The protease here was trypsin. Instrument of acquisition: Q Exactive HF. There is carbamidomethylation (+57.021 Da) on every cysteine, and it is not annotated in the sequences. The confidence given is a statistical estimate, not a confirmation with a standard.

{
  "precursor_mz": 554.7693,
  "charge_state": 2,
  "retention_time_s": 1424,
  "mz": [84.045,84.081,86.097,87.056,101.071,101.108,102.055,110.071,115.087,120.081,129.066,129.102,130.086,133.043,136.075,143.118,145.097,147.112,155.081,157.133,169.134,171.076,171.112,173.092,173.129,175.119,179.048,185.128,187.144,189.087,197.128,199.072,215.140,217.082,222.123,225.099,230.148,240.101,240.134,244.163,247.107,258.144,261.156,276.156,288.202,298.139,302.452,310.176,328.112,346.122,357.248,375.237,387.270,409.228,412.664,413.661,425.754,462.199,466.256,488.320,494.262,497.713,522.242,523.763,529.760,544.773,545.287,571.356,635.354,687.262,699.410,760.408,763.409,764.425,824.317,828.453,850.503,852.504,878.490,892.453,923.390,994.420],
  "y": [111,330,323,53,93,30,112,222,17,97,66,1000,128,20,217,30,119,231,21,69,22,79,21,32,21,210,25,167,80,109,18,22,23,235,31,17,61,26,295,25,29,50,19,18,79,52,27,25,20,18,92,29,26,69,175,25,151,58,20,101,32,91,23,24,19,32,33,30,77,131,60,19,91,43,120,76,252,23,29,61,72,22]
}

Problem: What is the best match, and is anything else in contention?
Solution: TDEQM[Oxidation]TVLR (almost certain, 99%)

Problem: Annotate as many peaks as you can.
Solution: y1 +R (175.119), y2 +L (288.202), y3 +V (387.270), y4 +T (488.320), y5 +M[Oxidation] (635.354), y6 +Q (763.409), y7 +E (892.453), b2 +TD (217.082), b3 +E (346.122), y5-64 (571.356), y6-64 (699.410), y7-64 (828.453), b2-18 (199.072), b3-18 (328.112), a2 (189.087), immonium E-18 (84.045), immonium L/I (86.097), immonium Q (101.071), immonium E (102.055)

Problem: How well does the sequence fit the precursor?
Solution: Computed m/z 554.7688, giving +0.9 ppm error.

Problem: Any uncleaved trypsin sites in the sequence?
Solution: No.

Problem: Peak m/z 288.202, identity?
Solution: Ion y2 is the peak at m/z 288.202: the last 2 residues (LR), charge 1+.

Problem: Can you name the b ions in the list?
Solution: b2 and b3.